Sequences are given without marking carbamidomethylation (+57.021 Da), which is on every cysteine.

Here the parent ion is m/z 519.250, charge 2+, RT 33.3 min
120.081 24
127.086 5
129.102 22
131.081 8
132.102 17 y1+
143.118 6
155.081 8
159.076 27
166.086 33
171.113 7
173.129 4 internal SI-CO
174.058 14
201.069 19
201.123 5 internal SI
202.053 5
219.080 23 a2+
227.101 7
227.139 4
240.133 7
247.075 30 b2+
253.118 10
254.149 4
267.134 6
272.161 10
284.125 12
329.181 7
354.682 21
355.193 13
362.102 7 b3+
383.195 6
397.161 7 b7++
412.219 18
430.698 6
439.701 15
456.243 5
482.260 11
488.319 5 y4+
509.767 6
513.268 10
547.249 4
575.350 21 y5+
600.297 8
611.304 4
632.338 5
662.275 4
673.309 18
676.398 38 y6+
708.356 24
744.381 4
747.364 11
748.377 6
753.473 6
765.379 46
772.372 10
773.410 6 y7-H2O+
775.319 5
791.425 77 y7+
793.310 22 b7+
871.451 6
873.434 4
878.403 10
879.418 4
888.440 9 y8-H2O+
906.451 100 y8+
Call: MDDTSRSII
Posterior probability: 99%
PTMs: none
Explained intensity: 41%
Cleavages seen: 7 of 8
Species: Homo sapiens
Neutral mass: 1036.485 Da
Specificity: one end was not made by the enzyme
Order taken from the database: R6-S7

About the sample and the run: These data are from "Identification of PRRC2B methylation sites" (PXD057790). The sample derives from Homo sapiens. Digestion enzyme: chymotrypsin. Instrument: Q Exactive (fragmentation by HCD).